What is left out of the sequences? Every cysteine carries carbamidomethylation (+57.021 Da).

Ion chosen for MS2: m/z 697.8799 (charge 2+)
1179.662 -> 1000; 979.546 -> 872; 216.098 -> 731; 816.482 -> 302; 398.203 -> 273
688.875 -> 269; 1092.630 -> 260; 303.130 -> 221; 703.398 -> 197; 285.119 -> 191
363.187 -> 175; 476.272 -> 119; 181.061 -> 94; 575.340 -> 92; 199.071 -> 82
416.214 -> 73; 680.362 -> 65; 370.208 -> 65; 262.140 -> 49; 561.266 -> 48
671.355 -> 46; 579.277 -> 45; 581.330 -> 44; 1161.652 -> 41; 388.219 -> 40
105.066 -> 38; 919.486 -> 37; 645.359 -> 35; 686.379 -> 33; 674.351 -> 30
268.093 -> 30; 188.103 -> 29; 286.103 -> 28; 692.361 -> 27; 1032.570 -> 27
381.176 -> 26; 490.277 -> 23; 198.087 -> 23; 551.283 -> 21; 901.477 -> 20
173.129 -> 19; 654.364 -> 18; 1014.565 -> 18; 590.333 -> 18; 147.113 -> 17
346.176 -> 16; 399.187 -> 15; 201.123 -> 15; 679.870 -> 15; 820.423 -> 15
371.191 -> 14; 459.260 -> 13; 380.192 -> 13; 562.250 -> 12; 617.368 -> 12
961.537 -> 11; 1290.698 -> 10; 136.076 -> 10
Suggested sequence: SQSIYLQVLTDK [99%]
Modified residues: none
Matched intensity: 92%
Bond coverage: 11 of 11
Observed mass: 1393.745 Da
Residues the ladder does not order: none
Peak identities: y1 147.113, y2 262.140, y3 363.187, y4 476.272, y5 575.340, y6 703.398, y7 816.482, y8 979.546, y8 2+ 490.277, y9 1092.630, y10 1179.662, y10 2+ 590.333, y11 2+ 654.364, b2 216.098, b3 303.130, b4 416.214, b5 579.277, b6 692.361, b7 820.423, b8 919.486, b9 1032.570, y8-H2O 961.537, y10-H2O 1161.652, y10-H2O 2+ 581.330, y11-NH3 1290.698, y11-H2O 2+ 645.359, b2-H2O 198.087, b2-NH3 199.071, b3-H2O 285.119, b3-NH3 286.103, b4-H2O 398.203, b4-NH3 399.187, b5-H2O 561.266, b5-NH3 562.250, b6-H2O 674.351, b8-H2O 901.477, b9-H2O 1014.565, a2 188.103, a4 388.219, a5 551.283, precursor-H2O 2+ 688.875, internal SI-CO 173.129, internal SI 201.123, imm(Y) 136.076

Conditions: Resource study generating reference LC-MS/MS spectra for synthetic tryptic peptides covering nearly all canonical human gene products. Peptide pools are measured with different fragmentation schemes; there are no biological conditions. Sample details: run type: standard. Acquired with HCD fragmentation. Origin: chemical peptide synthesis.